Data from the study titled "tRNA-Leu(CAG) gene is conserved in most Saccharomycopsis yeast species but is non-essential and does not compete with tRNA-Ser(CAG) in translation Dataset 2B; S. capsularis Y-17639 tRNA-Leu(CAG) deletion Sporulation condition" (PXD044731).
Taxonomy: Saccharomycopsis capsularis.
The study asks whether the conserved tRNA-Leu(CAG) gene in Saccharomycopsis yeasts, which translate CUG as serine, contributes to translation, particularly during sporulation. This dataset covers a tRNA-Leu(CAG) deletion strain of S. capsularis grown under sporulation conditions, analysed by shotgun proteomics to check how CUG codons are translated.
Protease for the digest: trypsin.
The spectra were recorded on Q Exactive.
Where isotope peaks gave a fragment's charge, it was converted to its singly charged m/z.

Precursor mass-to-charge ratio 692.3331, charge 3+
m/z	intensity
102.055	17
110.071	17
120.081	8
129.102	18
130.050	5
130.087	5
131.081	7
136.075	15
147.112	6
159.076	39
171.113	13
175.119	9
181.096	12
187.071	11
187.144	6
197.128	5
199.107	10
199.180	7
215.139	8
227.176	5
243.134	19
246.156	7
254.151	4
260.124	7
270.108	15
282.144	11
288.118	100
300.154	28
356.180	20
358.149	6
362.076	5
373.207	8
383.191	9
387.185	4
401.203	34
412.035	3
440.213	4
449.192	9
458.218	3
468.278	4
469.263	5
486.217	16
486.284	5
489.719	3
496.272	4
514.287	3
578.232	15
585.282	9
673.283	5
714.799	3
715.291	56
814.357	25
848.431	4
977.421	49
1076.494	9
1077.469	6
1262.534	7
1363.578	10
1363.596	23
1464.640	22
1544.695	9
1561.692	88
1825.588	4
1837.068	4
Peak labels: 288.12 -> b3; 1561.69 -> y13; 715.29 -> y5; 977.42 -> y7; 159.08 -> b2; 401.20 -> b4; 300.15 -> int(GEL); 814.36 -> y6; 1363.60 -> y11; 1464.64 -> y12; 243.13 -> int(EL); 102.06 -> E immonium; 110.07 -> H immonium; 486.22 -> int(PTTGE); 578.23 -> y4; 136.08 -> Y immonium; 270.11 -> b3-H2O; 171.11 -> int(PT-CO); 181.10 -> int(PT-H2O); 187.07 -> int(GE); 282.14 -> int(GEL-H2O); 199.11 -> int(PT); 1076.49 -> y8; 1544.70 -> y13-NH3; 383.19 -> b4-H2O; 175.12 -> y1; 449.19 -> y3; 585.28 -> int(PTTGEV); 215.14 -> int(EL-CO); 373.21 -> a4; 131.08 -> a2; 199.18 -> int(LL-CO); 260.12 -> a3; 1262.53 -> y10; 358.15 -> y5^2; 227.18 -> int(LL); 387.19 -> int(TGEV); 496.27 -> b5-H2O; 514.29 -> b5
Call: TGELLPTTGEVYVHENC[Carbamidomethyl]R
Conf.: almost certain
Other contenders: none
Mods: carbamidomethylation on C17
Chemical formula: C88H139N25O31S
Monoisotopic mass: 2073.9790 Da
Precursor mass error: -0.7 ppm
Share of listed intensity explained: 83%
Bond coverage: 14 of 17
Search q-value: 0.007
Precursor neutral mass: 2073.977 Da
Peptide ends: one end was not made by the enzyme
Order taken from the database: T1-G2, G9-E10, N16-C17